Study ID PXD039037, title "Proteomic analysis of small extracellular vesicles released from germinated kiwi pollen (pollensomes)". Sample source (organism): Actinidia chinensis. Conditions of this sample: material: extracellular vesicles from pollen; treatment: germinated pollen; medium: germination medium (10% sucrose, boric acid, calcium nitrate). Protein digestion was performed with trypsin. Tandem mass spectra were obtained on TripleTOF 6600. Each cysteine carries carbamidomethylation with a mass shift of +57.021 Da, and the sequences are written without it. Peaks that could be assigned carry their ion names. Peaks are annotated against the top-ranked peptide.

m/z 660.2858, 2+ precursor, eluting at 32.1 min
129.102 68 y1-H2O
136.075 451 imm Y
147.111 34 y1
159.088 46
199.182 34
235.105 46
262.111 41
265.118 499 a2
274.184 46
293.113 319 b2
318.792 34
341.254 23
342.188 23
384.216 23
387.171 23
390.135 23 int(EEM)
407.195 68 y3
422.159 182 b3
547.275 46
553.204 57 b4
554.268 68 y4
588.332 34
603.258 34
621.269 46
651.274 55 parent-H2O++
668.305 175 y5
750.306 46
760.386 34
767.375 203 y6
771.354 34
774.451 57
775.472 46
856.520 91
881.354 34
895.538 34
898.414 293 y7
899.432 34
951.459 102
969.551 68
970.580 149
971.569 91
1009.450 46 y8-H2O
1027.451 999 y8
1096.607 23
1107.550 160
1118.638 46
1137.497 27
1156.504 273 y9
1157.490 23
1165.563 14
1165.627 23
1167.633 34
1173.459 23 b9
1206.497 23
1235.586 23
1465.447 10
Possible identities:
#1 YEEMVNFMEK	99%
Mods: none | Precursor mass error: -0.2 ppm | Matched intensity: 69% | Bond coverage: 8 of 9 | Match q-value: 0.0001 | Observed mass: 1318.557 Da